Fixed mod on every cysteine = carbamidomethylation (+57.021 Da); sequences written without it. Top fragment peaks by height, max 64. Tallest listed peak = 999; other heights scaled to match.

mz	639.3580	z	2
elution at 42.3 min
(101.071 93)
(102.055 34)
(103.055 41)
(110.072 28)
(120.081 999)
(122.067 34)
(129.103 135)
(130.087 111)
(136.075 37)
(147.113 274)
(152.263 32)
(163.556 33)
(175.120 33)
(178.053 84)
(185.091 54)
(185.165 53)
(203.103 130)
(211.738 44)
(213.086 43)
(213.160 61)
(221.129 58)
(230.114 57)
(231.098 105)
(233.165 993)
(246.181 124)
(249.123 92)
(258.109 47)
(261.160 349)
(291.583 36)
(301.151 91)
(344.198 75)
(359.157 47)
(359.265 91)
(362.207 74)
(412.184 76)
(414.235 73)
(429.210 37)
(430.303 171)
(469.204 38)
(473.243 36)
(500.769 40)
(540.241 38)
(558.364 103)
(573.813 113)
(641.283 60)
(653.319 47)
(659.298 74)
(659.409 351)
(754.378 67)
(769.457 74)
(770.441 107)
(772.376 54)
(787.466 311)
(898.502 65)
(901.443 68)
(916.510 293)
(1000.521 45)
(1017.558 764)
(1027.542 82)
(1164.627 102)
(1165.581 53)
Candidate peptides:
* LFTEQTQALVK (0.99)
PTMs: none
Theoretical neutral mass: 1276.7027 Da
Error: -1.0 ppm
Share of listed intensity explained: 86%
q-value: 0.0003
Stretches of unproven order: none
Matched peaks:
120.081,imm F
233.165,a2
1017.558,y9
659.409,y6
261.160,b2
787.466,y7
916.510,y8
147.113,y1
430.303,y4
129.103,y1-18
203.103,int(TE-28)
246.181,y2
573.813,y10-18^2
130.087,y1-17
770.441,y7-17
231.098,int(TE)
558.364,y5
1164.627,y10
101.071,imm Q
249.123,int(FT)
301.151,int(TQA)
359.265,y3
344.198,b3-18
362.207,b3
769.457,y7-18
414.235,int(TQAL)
901.443,b8-18
898.502,y8-18
213.160,int(LV)
221.129,int(FT-28)
230.114,int(QT)
185.165,int(LV-28)
258.109,int(EQ)
359.157,int(TEQ)
213.086,int(TE-18)
500.769,y9-17^2
429.210,int(QTQA)
473.243,b4-18
102.055,imm E

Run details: enzyme=trypsin. Acquisition details: instrument Q Exactive, fragmentation HCD.